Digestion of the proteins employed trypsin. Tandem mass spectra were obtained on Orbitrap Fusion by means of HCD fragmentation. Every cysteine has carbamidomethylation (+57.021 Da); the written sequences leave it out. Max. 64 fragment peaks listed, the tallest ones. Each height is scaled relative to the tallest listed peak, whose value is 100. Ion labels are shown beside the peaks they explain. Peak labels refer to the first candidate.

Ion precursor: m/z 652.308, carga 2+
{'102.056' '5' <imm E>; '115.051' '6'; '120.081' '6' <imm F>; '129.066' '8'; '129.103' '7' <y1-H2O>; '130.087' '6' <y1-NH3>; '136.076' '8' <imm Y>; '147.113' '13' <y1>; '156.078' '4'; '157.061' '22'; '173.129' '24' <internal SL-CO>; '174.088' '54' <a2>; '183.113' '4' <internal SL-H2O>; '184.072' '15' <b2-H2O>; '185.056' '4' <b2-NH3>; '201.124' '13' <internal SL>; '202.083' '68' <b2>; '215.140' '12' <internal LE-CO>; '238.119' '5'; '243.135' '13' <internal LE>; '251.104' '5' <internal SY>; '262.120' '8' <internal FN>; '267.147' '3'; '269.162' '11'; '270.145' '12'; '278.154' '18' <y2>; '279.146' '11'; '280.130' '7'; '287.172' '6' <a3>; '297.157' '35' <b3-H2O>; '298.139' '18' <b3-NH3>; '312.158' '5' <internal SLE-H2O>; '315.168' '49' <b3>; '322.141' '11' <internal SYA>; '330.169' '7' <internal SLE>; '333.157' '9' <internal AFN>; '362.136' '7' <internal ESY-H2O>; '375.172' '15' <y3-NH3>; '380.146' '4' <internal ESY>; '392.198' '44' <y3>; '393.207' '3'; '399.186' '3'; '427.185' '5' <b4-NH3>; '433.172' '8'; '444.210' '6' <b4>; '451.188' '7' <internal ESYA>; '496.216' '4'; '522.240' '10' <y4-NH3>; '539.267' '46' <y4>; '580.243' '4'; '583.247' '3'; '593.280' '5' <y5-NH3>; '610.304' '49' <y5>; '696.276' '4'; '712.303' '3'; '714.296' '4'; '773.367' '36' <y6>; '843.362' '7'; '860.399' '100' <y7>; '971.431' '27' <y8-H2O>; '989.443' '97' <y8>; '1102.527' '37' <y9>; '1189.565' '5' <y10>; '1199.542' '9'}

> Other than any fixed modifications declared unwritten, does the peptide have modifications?
Modifications to report: none.

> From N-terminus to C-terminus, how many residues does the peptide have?
11 residues.

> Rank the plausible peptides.
NSLESYAFNMK
Match confidence: near certain, 99%
Other candidates: none found

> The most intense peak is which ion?
m/z 860.399 is labelled y7, which refers to the last 7 residues (SYAFNMK), charge 1+.

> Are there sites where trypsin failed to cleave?
None.

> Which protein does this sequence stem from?
Heat shock cognate 71 kDa protein (HSPA8, P11142), residues 540 to 550.